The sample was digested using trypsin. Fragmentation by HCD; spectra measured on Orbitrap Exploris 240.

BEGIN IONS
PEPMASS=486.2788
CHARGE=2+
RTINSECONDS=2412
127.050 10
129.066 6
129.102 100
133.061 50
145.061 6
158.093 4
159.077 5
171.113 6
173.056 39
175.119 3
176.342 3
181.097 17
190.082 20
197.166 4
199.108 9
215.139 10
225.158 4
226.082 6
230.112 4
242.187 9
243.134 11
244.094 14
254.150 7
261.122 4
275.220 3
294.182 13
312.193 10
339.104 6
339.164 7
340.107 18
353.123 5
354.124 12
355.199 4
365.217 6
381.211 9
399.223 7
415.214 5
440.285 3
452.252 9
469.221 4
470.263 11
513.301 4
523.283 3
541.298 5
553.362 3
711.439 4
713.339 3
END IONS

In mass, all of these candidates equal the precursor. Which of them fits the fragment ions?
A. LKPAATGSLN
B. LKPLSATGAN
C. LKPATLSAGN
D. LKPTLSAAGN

D - LKPTLSAAGN. Matched b and y ions stand at 2 for A, 4 for B, 5 for C and 7 for D.

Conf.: almost certain, 99%
Peak labels: y1 133.061 | y2-NH3 173.056 | y2 190.082 | b2-NH3 225.158 | internal SAA 230.112 | b2 242.187 | y3-NH3 244.094 | y3 261.122 | b6-NH3++ 312.193 | internal PTLS 399.223 | b4 440.285 | internal PTLSA 470.263 | internal PTLSAA 541.298 | b5 553.362 | b7 711.439 | y8-NH3 713.339